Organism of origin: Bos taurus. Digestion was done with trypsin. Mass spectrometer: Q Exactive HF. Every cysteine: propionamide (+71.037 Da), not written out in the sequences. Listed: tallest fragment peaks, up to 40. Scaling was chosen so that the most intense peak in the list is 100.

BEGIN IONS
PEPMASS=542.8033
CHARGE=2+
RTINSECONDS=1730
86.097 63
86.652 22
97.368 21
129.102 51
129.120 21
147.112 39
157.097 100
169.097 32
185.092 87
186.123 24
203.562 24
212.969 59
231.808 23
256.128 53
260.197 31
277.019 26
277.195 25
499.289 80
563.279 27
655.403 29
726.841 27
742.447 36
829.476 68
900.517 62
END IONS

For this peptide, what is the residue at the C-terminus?
The residue is lysine (K).

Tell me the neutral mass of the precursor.
The calculation (m/z − 1.00728) × 2 returns 1083.592 Da.

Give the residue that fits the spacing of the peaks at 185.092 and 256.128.
Peak-to-peak difference 71.036; matches alanine (A), residue mass 71.037.

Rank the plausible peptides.
SPASSGPQILK (confidence 99%)

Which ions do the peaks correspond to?
L/I immonium	86.10
y1-H2O+	129.10
y1+	147.11
a2+	157.10
int. PA	169.10
b2+	185.09
b3+	256.13
y2+	260.20
y10++	499.29
y6+	655.40
y7+	742.45
y8+	829.48
y9+	900.52

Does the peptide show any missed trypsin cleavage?
No site was missed.

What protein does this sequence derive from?
Integrin alpha-5 (ITGA5, Q27977), residues 1015 to 1025.